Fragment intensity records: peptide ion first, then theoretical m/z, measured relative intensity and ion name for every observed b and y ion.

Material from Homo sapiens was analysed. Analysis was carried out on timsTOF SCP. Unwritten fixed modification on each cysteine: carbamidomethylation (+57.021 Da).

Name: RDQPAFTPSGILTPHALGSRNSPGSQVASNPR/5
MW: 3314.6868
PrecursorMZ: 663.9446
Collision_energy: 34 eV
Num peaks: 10
284.646 100 b5++
400.194 90 b3
408.704 83 b7++
473.247 20 y4
544.284 60 y5
568.284 88 b5
643.352 50 y6
715.352 81 b6
816.400 38 b7
930.492 70 b18++

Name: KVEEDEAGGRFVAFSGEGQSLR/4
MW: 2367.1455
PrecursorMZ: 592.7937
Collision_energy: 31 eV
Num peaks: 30
228.171 19 b2
280.661 16 y5++
288.203 19 y2
357.213 11 b3
373.693 16 y7++
375.235 58 y3
486.256 15 b4
490.743 38 y9++
503.294 36 y4
526.262 15 y10++
536.257 32 b10++
560.315 100 y5
601.283 24 b5
609.791 31 b11++
659.325 35 b12++
689.358 62 y6
694.844 94 b13++
730.325 48 b6
746.379 41 y7
755.892 20 y14++
768.378 46 b14++
784.402 16 y15++
801.362 44 b7
811.894 25 b15++
833.411 41 y8
840.405 21 b16++
858.384 10 b8
904.926 24 b17++
933.437 14 b18++
980.480 16 y9

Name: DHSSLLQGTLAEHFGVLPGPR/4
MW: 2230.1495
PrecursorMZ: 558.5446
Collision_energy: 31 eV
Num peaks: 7
426.246 57 y4
427.157 62 b4
490.277 33 y9++
540.241 100 b5
653.325 74 b6
695.420 67 y7
842.488 71 y8

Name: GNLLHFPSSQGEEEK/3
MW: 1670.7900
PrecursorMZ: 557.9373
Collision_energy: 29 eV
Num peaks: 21
276.155 67 y2
360.164 59 y6++
398.240 40 b4
403.680 58 y7++
405.198 47 y3
433.730 73 b8++
495.722 100 y9++
534.241 24 y4
541.275 58 b10++
569.257 76 y10++
591.262 69 y5
637.786 63 y11++
682.367 68 b6
694.328 85 y12++
719.321 55 y6
750.870 29 y13++
806.353 48 y7
866.452 28 b8
893.385 44 y8
953.484 32 b9
990.437 21 y9

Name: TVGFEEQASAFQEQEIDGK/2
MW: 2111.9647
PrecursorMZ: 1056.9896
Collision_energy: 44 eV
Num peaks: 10
319.161 94 y3
405.213 88 b4
432.245 54 y4
561.288 61 y5
663.298 100 b6
689.346 47 y6
791.357 66 b7
818.389 91 y7
946.448 52 y8
1093.516 98 y9

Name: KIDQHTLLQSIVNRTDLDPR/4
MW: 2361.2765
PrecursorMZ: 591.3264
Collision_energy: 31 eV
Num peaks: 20
272.172 99 y2
311.669 70 b5++
362.193 51 b6++
387.199 89 y3
418.735 71 b7++
475.277 73 b8++
485.272 55 b4
500.283 19 y4
539.306 15 b9++
622.331 100 b5
643.347 57 y11++
688.898 55 b12++
707.376 28 y12++
716.357 65 y6
723.378 62 b6
763.918 49 y13++
820.460 58 y14++
836.462 17 b7
870.984 53 y15++
949.547 39 b8

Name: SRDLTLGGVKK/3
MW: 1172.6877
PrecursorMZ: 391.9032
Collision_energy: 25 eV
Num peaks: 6
359.167 8 b3
472.251 82 b4
488.319 25 y5
573.299 91 b5
601.403 100 y6
702.451 42 y7

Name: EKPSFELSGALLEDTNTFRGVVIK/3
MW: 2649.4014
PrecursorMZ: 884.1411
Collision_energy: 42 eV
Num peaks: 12
258.145 84 b2
260.197 70 y2
460.290 71 y8++
515.355 50 y5
567.835 100 y10++
625.349 75 y11++
718.341 29 b6
802.954 71 y14++
967.041 37 y18++
1105.097 6 y20++
1159.599 15 b11
1197.139 35 y22++

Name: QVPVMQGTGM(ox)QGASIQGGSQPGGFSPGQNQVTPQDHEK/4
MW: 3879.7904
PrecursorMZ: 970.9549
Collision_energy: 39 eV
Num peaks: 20
377.180 53 y6++
424.255 55 b4
427.704 88 y7++
555.296 77 b5
656.300 69 y5
683.354 77 b6
782.871 84 y14++
841.424 37 b8
854.400 54 y7
961.953 100 y18++
1045.480 43 b10
1069.499 58 y20++
1098.009 65 y21++
1126.520 65 y22++
1173.539 33 b11
1230.561 38 b12
1290.607 63 y25++
1301.598 40 b13
1326.126 69 y26++
1418.666 45 y28++

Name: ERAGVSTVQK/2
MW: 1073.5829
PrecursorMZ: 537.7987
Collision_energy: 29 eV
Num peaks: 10
357.188 7 b3
374.240 90 y3
414.210 100 b4
475.287 32 y4
600.310 82 b6
701.358 47 b7
718.409 41 y7
789.446 46 y8
800.426 46 b8
928.485 59 b9

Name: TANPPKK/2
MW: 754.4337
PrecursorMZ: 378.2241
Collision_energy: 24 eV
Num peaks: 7
275.208 14 y2
287.135 11 b3
372.261 19 y3
384.188 11 b4
469.313 100 y4
609.336 9 b6
654.393 9 y6

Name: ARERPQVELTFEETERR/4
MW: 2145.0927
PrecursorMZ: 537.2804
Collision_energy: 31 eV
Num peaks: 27
331.220 23 y2
345.680 100 y5++
357.188 30 b3
369.704 36 b6++
410.201 70 y6++
419.238 36 b7++
460.263 20 y3
483.736 36 y7++
483.759 41 b8++
513.289 8 b4
534.259 46 y8++
540.301 43 b9++
561.310 27 y4
590.801 26 y9++
590.825 60 b10++
610.342 44 b5
655.323 58 y10++
664.359 47 b11++
690.353 27 y5
704.857 47 y11++
728.881 48 b12++
738.401 13 b6
793.402 56 b13++
817.413 27 y13++
819.396 28 y6
908.447 38 b15++
1180.643 3 b10

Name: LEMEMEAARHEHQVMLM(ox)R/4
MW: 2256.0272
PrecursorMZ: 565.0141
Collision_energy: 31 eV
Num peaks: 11
322.154 35 y2
435.238 62 y3
465.736 60 y7++
566.279 82 y4
598.787 100 y9++
665.347 39 y5
676.837 46 y10++
793.406 44 y6
812.396 71 y13++
877.916 48 y14++
942.437 49 y15++

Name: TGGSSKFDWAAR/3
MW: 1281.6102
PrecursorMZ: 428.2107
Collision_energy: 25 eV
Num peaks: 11
317.193 45 y3
503.272 86 y4
534.267 41 y9++
562.778 75 y10++
591.289 55 y11++
618.299 27 y5
665.325 45 b7
765.368 100 y6
780.352 19 b8
893.463 32 y7
980.495 11 y8